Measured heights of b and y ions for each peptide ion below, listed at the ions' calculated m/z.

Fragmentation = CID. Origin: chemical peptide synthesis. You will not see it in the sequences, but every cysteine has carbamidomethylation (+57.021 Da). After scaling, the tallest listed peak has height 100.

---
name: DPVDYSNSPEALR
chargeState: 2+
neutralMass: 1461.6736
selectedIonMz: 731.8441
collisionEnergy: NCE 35
moz: [213.087, 288.203, 312.155, 336.687, 359.240, 427.182, 437.225, 488.283, 518.757, 576.270, 585.336, 590.246, 625.804, 672.367, 674.331, 677.278, 786.410, 791.321, 873.442, 878.353, 975.405, 1036.506, 1104.448, 1151.533, 1175.485, 1250.601, 1288.569]
abundance: [1, 6, 27, 1, 9, 46, 1, 3, 3, 1, 77, 61, 9, 52, 24, 28, 45, 15, 100, 39, 1, 76, 5, 97, 6, 9, 14]
label: ["b2", "y2", "b3", "y6 2+", "y3", "b4", "y8 2+", "y4", "y9 2+", "y10 2+", "y5", "b5", "y11 2+", "y6", "y12 2+", "b6", "y7", "b7", "y8", "b8", "b9", "y9", "b10", "y10", "b11", "y11", "b12"]

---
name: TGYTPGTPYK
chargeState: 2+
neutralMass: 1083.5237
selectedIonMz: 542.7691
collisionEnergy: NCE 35
moz: [159.076, 283.153, 310.176, 322.140, 331.679, 382.203, 407.229, 423.187, 463.735, 492.245, 508.277, 520.240, 565.298, 577.262, 662.351, 678.309, 763.398, 775.362, 926.462, 938.425, 983.483]
abundance: [1, 1, 1, 17, 5, 1, 17, 36, 10, 1, 1, 2, 3, 1, 100, 6, 42, 1, 11, 1, 2]
label: ["b2", "y5 2+", "y2", "b3", "y6 2+", "y7 2+", "y3", "b4", "y8 2+", "y9 2+", "y4", "b5", "y5", "b6", "y6", "b7", "y7", "b8", "y8", "b9", "y9"]

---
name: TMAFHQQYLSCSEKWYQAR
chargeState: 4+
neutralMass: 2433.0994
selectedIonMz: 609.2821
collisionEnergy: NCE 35
moz: [175.119, 233.095, 246.156, 269.143, 284.489, 304.133, 358.663, 362.182, 374.215, 422.692, 426.230, 438.868, 451.201, 476.563, 504.224, 530.917, 534.267, 537.278, 560.766, 571.257, 588.260, 614.282, 616.290, 633.284, 657.798, 684.297, 687.638, 714.340, 716.318, 723.357, 727.813, 730.324, 734.678, 754.003, 778.358, 792.334, 795.872, 844.377, 851.452, 859.901, 923.931, 980.495, 992.460, 1007.440, 1030.953, 1065.994, 1067.527, 1120.524, 1130.501, 1167.033, 1207.556, 1227.557]
abundance: [1, 47, 2, 1, 1, 9, 2, 2, 5, 8, 4, 6, 3, 4, 18, 6, 10, 6, 9, 6, 15, 2, 2, 2, 37, 4, 3, 37, 4, 23, 3, 5, 18, 2, 100, 7, 37, 5, 6, 10, 18, 1, 4, 4, 1, 1, 1, 1, 1, 1, 1, 1]
label: ["y1", "b2", "y2", "y4 2+", "y6 3+", "b3", "b6 2+", "y5 2+", "y3", "b7 2+", "y6 2+", "y10 3+", "b4", "y11 3+", "b8 2+", "y12 3+", "y8 2+", "y4", "b9 2+", "b14 3+", "b5", "y9 2+", "y14 3+", "b15 3+", "y10 2+", "b11 2+", "b16 3+", "y11 2+", "b6", "y5", "b12 2+", "b17 3+", "y17 3+", "b18 3+", "y18 3+", "b13 2+", "y12 2+", "b7", "y6", "y13 2+", "y14 2+", "y7", "y15 2+", "b8", "b16 2+", "y16 2+", "y8", "b9", "b18 2+", "y18 2+", "b10", "y9"]

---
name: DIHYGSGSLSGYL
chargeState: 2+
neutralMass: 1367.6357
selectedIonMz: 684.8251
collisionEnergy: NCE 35
moz: [229.118, 295.165, 337.151, 352.187, 366.177, 409.177, 439.219, 509.235, 529.241, 537.746, 552.303, 570.770, 586.262, 619.278, 639.335, 673.294, 696.356, 730.315, 783.388, 817.348, 840.410, 930.432, 1003.473, 1017.464, 1074.485, 1140.532, 1237.548]
abundance: [2, 7, 1, 4, 3, 1, 9, 2, 4, 4, 5, 6, 3, 100, 6, 3, 1, 2, 2, 5, 3, 16, 3, 21, 21, 6, 8]
label: ["b2", "y2", "b6 2+", "y3", "b3", "b8 2+", "y4", "b10 2+", "b4", "b11 2+", "y5", "y11 2+", "b5", "b12 2+", "y6", "b6", "y7", "b7", "y8", "b8", "y9", "b9", "y10", "b10", "b11", "y11", "b12"]

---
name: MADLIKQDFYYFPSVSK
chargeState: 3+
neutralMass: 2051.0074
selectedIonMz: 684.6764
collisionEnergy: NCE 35
moz: [203.085, 234.145, 259.153, 318.112, 333.213, 414.219, 420.245, 431.196, 458.234, 495.750, 517.298, 531.768, 544.280, 569.284, 613.300, 626.798, 664.366, 672.375, 694.831, 754.875, 768.366, 800.433, 811.417, 816.892, 827.430, 860.408, 867.959, 909.942, 915.460, 925.472, 953.458, 960.991, 990.493, 1062.529, 1137.562, 1225.592, 1388.656, 1535.724]
abundance: [1, 2, 1, 8, 5, 17, 5, 10, 5, 19, 89, 23, 33, 6, 51, 1, 94, 10, 12, 42, 20, 2, 29, 5, 100, 2, 11, 1, 7, 48, 4, 17, 33, 32, 2, 17, 3, 1]
label: ["b2", "y2", "y5 2+", "b3", "y3", "y7 2+", "y4", "b4", "b8 2+", "y8 2+", "y5", "b9 2+", "b5", "y9 2+", "b10 2+", "y10 2+", "y6", "b6", "b11 2+", "y12 2+", "b12 2+", "b7", "y13 2+", "b13 2+", "y7", "b14 2+", "y14 2+", "b15 2+", "b8", "y15 2+", "b16 2+", "y16 2+", "y8", "b9", "y9", "b10", "b11", "b12"]

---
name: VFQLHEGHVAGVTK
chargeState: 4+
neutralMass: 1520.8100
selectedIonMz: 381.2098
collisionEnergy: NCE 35
moz: [147.113, 247.144, 248.160, 256.817, 287.682, 313.176, 316.828, 345.517, 347.229, 349.851, 373.530, 375.203, 384.722, 392.537, 404.250, 406.208, 425.560, 425.898, 449.243, 459.242, 474.921, 475.287, 488.287, 517.773, 524.272, 559.791, 574.315, 574.356, 588.301, 625.346, 637.836, 638.344, 711.415, 768.436, 811.410, 897.479]
abundance: [1, 3, 1, 1, 1, 1, 1, 1, 1, 1, 3, 1, 1, 1, 3, 1, 1, 16, 1, 1, 100, 100, 1, 2, 1, 1, 5, 5, 1, 1, 2, 2, 1, 1, 1, 1]
label: ["y1", "b2", "y2", "y8 3+", "y6 2+", "b5 2+", "b8 3+", "y10 3+", "y3", "b9 3+", "b10 3+", "b3", "y8 2+", "b11 3+", "y4", "b7 2+", "b12 3+", "y12 3+", "y9 2+", "b13 3+", "y13 3+", "y5", "b4", "y10 2+", "b9 2+", "b10 2+", "y11 2+", "y6", "b11 2+", "b5", "b12 2+", "y12 2+", "y7", "y8", "b7", "y9"]

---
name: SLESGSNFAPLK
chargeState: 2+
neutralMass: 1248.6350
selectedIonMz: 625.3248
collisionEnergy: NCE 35
moz: [201.123, 260.197, 330.166, 345.203, 357.250, 388.719, 417.198, 417.229, 428.287, 460.745, 474.219, 525.267, 561.251, 575.355, 581.809, 675.294, 689.398, 776.430, 822.363, 833.452, 893.400, 920.484, 990.453, 1049.526, 1103.537, 1162.610]
abundance: [13, 3, 11, 1, 100, 1, 9, 9, 44, 1, 5, 43, 4, 12, 2, 9, 12, 17, 20, 33, 56, 64, 2, 48, 11, 1]
label: ["b2", "y2", "b3", "y6 2+", "y3", "y7 2+", "b4", "y8 2+", "y4", "y9 2+", "b5", "y10 2+", "b6", "y5", "y11 2+", "b7", "y6", "y7", "b8", "y8", "b9", "y9", "b10", "y10", "b11", "y11"]

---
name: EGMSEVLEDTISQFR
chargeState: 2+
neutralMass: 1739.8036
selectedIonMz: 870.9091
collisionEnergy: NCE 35
moz: [318.112, 322.187, 405.144, 450.246, 498.243, 534.186, 537.278, 633.255, 650.362, 712.357, 746.339, 751.410, 777.877, 806.388, 866.437, 875.382, 990.408, 995.479, 1091.456, 1108.563, 1204.540, 1207.632, 1291.572, 1336.674, 1419.631, 1423.706, 1566.699]
abundance: [1, 20, 2, 22, 12, 6, 95, 14, 23, 2, 19, 44, 3, 1, 9, 2, 12, 92, 16, 100, 19, 40, 12, 9, 11, 9, 9]
label: ["b3", "y2", "b4", "y3", "y8 2+", "b5", "y4", "b6", "y5", "y12 2+", "b7", "y6", "y13 2+", "y14 2+", "y7", "b8", "b9", "y8", "b10", "y9", "b11", "y10", "b12", "y11", "b13", "y12", "b14"]

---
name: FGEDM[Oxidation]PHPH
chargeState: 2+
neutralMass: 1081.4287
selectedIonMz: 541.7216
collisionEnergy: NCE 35
moz: [156.077, 205.097, 244.124, 253.130, 317.642, 334.140, 375.155, 390.188, 439.677, 449.167, 464.187, 468.187, 487.241, 596.202, 634.277, 693.255, 749.304, 830.314, 878.346, 927.367, 935.368]
abundance: [3, 16, 2, 57, 5, 14, 6, 15, 23, 90, 63, 58, 79, 25, 66, 1, 29, 100, 20, 14, 13]
label: ["y1", "b2", "y4 2+", "y2", "y5 2+", "b3", "y6 2+", "y3", "y7 2+", "b4", "b8 2+", "y8 2+", "y4", "b5", "y5", "b6", "y6", "b7", "y7", "b8", "y8"]

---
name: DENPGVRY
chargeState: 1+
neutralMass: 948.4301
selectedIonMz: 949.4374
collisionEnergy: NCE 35
moz: [338.182, 359.120, 437.251, 456.173, 494.272, 513.194, 591.325, 612.262, 705.368, 768.363, 834.410]
abundance: [1, 1, 1, 1, 1, 2, 17, 2, 65, 10, 100]
label: ["y2", "b3", "y3", "b4", "y4", "b5", "y5", "b6", "y6", "b7", "y7"]

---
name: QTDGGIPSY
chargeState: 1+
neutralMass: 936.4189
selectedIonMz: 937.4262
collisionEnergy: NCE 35
moz: [269.113, 345.140, 366.166, 402.162, 459.183, 479.250, 536.271, 572.267, 593.293, 669.320, 708.320, 756.352, 809.368]
abundance: [1, 2, 60, 1, 5, 5, 8, 100, 2, 2, 5, 12, 1]
label: ["y2", "b3", "y3", "b4", "b5", "y4", "y5", "b6", "y6", "b7", "y7", "b8", "y8"]

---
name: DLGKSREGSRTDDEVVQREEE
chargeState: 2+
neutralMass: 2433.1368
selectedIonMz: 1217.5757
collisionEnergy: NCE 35
moz: [414.235, 501.267, 543.786, 562.247, 594.310, 624.273, 657.368, 690.305, 709.337, 786.410, 789.374, 796.363, 823.392, 843.432, 888.442, 889.395, 930.464, 967.446, 1010.962, 1015.006, 1017.485, 1075.009, 1079.528, 1086.565, 1103.520, 1132.512, 1144.049, 1160.062, 1187.613, 1247.539, 1302.640, 1348.586, 1417.667, 1504.687, 1546.709, 1591.719, 1645.778, 1648.741, 1744.846, 1777.783, 1872.905]
abundance: [1, 1, 1, 1, 1, 1, 3, 1, 1, 5, 1, 1, 1, 2, 10, 3, 1, 2, 3, 8, 68, 1, 17, 14, 4, 100, 75, 73, 37, 2, 58, 2, 29, 1, 1, 1, 1, 4, 1, 1, 1]
label: ["b4", "b5", "b10 2+", "y4", "b11 2+", "y10 2+", "b6", "y5", "b13 2+", "b7", "y6", "y13 2+", "b15 2+", "b8", "y7", "y15 2+", "b9", "y16 2+", "y17 2+", "b18 2+", "y8", "y18 2+", "b19 2+", "b10", "y19 2+", "y9", "b20 2+", "y20 2+", "b11", "y10", "b12", "y11", "b13", "y12", "b14", "y13", "b15", "y14", "b16", "y15", "b17"]

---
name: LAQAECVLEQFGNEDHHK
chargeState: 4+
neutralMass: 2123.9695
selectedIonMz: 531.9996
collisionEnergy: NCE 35
moz: [185.128, 211.119, 260.453, 279.460, 284.172, 313.187, 328.483, 333.154, 371.169, 384.224, 390.175, 414.183, 418.686, 421.231, 451.878, 484.900, 492.220, 513.267, 556.249, 581.258, 604.937, 620.771, 647.623, 660.295, 665.300, 671.302, 673.297, 677.313, 726.847, 772.366, 836.365, 885.450, 906.902, 983.433, 1006.450, 1014.492, 1142.551]
abundance: [4, 1, 1, 1, 2, 4, 1, 1, 3, 4, 1, 4, 14, 1, 36, 12, 15, 22, 30, 4, 7, 100, 15, 1, 1, 3, 27, 92, 33, 44, 1, 5, 1, 1, 1, 1, 2]
label: ["b2", "y3 2+", "y6 3+", "y7 3+", "y2", "b3", "y8 3+", "y5 2+", "y9 3+", "b4", "y6 2+", "y10 3+", "y7 2+", "y3", "y11 3+", "y12 3+", "y8 2+", "b5", "y9 2+", "y14 3+", "y15 3+", "y10 2+", "y16 3+", "b17 3+", "y5", "y17 3+", "b6", "y11 2+", "y12 2+", "b7", "y7", "b8", "y15 2+", "y8", "y17 2+", "b9", "b10"]